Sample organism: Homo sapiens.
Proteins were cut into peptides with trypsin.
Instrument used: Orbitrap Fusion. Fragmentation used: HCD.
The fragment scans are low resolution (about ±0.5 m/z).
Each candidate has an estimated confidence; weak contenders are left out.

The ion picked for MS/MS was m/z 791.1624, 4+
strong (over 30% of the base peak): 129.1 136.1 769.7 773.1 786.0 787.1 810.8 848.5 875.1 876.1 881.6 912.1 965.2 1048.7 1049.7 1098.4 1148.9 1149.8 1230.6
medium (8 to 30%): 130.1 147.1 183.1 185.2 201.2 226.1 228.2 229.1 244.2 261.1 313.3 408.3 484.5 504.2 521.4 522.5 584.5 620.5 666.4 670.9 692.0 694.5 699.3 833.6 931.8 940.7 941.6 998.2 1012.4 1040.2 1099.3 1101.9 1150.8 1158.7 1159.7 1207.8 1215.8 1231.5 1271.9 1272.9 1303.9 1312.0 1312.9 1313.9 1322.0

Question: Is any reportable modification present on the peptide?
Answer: No modifications to list.

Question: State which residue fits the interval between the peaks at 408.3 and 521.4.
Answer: That is a gap of 113.1, so it matches leucine or isoleucine (L/I) (residue mass 113.1).

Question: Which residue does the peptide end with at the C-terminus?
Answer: K, that is, lysine.

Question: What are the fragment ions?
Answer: 147.1 y1 +K, 261.1 y2 +N, 408.3 y3 +F, 521.4 y4 +I, 620.5 y5 +V, 876.1 y14^2, 940.7 y15^2 +E, 998.2 y16^2 +D, 1048.7 y17^2 +T, 1098.4 y18^2 +V, 1148.9 y19^2 +T, 1230.6 y20^2 +Y, 875.1 y21^3 +Y, 228.2 b2 +KV, 484.5 b8^2, 965.2 b16^2, 1158.7 b19^2 +EEE, 773.1 b19^3, 810.8 b20^3 +L, 1271.9 b21^2 +L, 129.1 y1-H2O, 244.2 y2-NH3, 504.2 y4-NH3, 313.3 a3, 584.5 b10^2 or y14^3, 848.5 b7-H2O or b21^3, 1312.0 y21^2 or b22-H2O^2, 136.1 imm. Y, 522.5 y4 isotope

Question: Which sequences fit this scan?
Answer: KVLAQYYTVTDEHHRSEEELLVIFNK, probability 0.99

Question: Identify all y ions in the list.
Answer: y1, y2, y3, y4, y5, y14, y15, y16, y17, y18, y19, y20 and y21.